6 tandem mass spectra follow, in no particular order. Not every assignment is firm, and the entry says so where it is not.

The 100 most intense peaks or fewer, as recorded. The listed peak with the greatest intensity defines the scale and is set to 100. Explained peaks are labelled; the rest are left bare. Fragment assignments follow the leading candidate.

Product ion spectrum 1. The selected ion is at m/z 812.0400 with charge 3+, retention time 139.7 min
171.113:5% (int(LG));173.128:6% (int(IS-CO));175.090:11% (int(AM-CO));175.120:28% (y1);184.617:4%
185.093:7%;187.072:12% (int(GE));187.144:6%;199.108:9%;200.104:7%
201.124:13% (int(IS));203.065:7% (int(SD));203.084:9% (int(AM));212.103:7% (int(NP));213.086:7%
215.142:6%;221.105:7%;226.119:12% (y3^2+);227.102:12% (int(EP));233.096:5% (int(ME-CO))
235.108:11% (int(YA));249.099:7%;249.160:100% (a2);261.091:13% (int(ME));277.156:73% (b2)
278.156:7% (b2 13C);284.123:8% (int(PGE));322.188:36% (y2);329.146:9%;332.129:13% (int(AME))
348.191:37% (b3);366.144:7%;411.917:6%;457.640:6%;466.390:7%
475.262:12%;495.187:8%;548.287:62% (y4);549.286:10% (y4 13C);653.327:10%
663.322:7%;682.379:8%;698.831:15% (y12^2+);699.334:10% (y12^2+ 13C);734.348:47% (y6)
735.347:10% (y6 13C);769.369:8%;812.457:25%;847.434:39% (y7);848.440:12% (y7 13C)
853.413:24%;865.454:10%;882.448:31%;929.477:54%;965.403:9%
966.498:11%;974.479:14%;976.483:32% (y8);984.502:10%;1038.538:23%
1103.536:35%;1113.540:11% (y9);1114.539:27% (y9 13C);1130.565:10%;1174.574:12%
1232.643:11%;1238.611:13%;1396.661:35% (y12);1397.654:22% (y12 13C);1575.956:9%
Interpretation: IYAMEISDNPGEHELGEPEFR picked at isotope +1
Est. probability: 0.75
Next best: IYAMEISDN(deam)PGEHELGEPEFR 0.15
The extra dalton could be deamidation or an isotope peak.
Measured neutral mass: 2433.098 Da (M+1 peak)
Probably co-isolated: TPVEGAQTSIYLASSPEVEGVSGR, charge 3, m/z 812.08; its peaks: 199.108 is b2, 475.262 is y5, 929.477 is y9, 984.502 is b10, 1103.536 is y11, 1174.574 is y12

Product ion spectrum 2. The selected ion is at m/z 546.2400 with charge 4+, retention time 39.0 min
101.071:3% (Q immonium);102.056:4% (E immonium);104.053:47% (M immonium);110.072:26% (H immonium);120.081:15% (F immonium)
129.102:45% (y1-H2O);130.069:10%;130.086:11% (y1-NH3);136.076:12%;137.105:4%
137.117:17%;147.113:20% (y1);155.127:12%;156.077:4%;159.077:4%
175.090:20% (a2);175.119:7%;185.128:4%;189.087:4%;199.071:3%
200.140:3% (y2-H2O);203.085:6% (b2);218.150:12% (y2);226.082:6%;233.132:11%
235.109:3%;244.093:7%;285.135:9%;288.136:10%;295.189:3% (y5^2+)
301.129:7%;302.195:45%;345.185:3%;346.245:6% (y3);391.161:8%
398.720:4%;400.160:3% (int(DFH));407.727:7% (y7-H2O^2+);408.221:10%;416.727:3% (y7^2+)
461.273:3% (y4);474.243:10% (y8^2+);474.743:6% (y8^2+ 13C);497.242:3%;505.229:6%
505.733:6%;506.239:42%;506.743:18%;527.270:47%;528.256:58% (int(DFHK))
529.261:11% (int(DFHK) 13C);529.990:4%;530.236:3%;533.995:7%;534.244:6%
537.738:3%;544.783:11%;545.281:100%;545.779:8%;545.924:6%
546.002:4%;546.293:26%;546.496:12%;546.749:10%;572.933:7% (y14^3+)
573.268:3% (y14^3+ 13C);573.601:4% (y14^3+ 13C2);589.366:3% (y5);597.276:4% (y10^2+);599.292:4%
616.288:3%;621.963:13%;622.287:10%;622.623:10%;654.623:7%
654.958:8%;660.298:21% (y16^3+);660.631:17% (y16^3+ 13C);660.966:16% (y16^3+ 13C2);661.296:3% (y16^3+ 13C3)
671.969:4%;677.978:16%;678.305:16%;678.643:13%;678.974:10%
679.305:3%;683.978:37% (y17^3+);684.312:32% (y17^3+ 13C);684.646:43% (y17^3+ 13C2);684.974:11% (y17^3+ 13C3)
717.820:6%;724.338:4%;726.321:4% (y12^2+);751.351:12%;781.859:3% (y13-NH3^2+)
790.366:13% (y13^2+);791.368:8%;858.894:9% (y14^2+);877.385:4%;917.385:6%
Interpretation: MADFHKEEMDDQDKDKAK picked at isotope +1
Est. probability: 0.90
PTMs: none | Share of listed intensity explained: 45% | Measured neutral mass: 2180.931 Da (M+1 peak)

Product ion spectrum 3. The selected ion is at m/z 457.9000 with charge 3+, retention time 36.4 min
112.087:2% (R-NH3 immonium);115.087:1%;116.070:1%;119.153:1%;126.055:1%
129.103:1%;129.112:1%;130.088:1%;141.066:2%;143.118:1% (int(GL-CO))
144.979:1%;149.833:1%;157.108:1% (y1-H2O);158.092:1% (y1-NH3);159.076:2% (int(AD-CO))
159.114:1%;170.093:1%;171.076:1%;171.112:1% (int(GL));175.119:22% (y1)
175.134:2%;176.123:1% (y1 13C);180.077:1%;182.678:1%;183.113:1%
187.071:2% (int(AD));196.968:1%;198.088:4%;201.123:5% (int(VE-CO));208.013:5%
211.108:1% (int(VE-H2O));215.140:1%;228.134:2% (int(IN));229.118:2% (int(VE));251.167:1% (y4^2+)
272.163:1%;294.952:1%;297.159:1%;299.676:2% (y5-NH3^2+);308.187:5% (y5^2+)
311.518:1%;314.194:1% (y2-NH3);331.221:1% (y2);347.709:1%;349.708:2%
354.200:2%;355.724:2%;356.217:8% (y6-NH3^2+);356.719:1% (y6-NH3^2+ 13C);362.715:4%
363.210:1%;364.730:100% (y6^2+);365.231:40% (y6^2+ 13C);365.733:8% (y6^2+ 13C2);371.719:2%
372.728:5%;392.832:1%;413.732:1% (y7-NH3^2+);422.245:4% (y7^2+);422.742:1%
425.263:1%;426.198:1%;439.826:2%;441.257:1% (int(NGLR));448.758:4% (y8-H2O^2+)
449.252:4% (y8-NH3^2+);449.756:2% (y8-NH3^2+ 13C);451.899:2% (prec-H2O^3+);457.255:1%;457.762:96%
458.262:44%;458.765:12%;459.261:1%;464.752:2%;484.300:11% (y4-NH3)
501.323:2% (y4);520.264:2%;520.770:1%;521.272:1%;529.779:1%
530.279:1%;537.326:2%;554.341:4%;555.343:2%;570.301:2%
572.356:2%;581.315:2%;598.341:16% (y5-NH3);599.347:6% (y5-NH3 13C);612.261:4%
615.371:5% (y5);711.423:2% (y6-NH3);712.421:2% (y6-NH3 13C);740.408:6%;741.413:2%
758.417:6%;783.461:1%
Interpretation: (carb)-Q(deam)GVEADINGLRR
Est. probability: 0.75
Next best: (carb)-QGVEADINGLRR picked at isotope +1 0.15
The extra dalton could be deamidation or an isotope peak.
Measured neutral mass: 1370.678 Da

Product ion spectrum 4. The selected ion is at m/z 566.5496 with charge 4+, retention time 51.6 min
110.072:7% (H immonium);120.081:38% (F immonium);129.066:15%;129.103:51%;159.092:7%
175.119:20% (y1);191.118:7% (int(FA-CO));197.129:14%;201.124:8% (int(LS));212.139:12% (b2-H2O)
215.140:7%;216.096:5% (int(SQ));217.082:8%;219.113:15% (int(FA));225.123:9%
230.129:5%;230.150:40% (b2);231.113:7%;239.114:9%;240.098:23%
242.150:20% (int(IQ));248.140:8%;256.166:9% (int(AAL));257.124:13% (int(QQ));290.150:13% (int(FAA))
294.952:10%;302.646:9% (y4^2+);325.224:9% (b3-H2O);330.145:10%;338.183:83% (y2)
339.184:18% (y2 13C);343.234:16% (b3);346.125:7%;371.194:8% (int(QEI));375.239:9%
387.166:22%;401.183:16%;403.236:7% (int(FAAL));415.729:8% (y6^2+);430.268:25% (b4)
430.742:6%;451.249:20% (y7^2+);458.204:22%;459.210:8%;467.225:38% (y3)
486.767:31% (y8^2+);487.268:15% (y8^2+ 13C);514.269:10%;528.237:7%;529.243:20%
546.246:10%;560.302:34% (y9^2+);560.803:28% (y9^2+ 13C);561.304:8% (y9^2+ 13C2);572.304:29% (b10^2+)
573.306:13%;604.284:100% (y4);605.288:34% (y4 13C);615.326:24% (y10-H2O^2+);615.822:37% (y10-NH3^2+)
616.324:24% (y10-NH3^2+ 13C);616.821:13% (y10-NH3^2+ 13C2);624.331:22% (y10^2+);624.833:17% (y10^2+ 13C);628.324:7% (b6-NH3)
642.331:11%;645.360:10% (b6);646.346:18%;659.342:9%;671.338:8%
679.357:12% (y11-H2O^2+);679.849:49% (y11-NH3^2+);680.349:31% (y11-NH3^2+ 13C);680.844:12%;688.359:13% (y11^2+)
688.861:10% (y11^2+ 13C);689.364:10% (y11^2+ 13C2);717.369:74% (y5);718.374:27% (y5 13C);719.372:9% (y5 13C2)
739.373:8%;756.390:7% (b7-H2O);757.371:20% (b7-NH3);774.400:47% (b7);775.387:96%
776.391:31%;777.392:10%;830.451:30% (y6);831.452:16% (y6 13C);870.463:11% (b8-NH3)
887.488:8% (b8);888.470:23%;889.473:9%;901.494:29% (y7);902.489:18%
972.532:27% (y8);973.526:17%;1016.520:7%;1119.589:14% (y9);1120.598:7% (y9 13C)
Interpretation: TKLSSQEIQQFAALLHEYR picked at isotope +1
Est. probability: 0.70
Next best: TKLSSQ(deam)EIQQFAALLHEYR 0.15; something else 0.15
The extra dalton could be deamidation or an isotope peak.
Measured neutral mass: 2262.169 Da (M+1 peak)

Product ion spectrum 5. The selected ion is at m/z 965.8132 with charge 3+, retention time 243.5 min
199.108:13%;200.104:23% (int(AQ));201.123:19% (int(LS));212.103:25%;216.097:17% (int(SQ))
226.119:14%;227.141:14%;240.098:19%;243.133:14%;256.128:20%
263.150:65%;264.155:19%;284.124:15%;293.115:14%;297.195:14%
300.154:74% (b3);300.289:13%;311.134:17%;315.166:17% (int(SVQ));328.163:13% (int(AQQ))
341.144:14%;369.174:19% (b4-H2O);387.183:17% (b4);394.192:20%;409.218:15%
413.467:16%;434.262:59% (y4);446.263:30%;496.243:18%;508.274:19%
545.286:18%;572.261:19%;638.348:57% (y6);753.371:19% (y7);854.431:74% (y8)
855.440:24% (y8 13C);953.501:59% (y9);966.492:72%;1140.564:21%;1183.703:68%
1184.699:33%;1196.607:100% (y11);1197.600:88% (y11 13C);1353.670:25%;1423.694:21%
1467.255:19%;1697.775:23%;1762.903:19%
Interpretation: DALSSVQESQVAQQARGWVTDGFSSLK picked at isotope +1
Est. probability: 0.20
Next best: DALSSVQESQ(deam)VAQQARGWVTDGFSSLK 0.15; DALSSVQ(deam)ESQVAQQARGWVTDGFSSLK 0.15; DALSSVQESQVAQQ(deam)ARGWVTDGFSSLK 0.15; something else 0.35
Measured neutral mass: 2894.418 Da (M+1 peak)

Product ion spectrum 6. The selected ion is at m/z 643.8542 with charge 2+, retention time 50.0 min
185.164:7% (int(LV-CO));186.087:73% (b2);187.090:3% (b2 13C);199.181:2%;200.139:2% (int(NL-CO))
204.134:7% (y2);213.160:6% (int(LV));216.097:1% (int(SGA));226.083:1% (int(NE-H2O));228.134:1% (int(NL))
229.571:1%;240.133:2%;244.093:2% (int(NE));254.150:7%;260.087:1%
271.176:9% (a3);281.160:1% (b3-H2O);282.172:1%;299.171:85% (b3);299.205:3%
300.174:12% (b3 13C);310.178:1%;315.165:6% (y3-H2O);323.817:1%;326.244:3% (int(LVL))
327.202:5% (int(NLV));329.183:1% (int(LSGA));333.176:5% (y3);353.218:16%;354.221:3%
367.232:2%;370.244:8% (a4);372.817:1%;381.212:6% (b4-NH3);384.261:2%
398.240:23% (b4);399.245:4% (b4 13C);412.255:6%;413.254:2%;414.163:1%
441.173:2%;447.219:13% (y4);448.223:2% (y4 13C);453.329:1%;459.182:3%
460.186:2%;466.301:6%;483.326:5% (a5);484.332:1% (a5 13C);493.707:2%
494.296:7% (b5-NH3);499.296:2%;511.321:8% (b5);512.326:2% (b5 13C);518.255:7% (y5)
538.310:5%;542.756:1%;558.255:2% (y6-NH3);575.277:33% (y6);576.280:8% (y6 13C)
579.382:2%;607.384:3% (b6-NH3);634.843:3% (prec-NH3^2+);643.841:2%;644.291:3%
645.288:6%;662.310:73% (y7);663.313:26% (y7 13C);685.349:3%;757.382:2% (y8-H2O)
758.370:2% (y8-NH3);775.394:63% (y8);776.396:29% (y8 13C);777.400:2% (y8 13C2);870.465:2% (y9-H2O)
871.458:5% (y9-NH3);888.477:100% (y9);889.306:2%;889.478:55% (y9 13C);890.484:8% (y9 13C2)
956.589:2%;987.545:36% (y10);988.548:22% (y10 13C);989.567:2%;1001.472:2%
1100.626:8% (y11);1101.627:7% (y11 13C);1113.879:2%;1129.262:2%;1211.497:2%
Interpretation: ANLVLLSGANEGK picked at isotope +1
Est. probability: 0.90
PTMs: none | Share of listed intensity explained: 88% | Measured neutral mass: 1285.694 Da (M+1 peak)

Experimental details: Material from Homo sapiens was analysed. Digestion: trypsin. Fragmentation by HCD.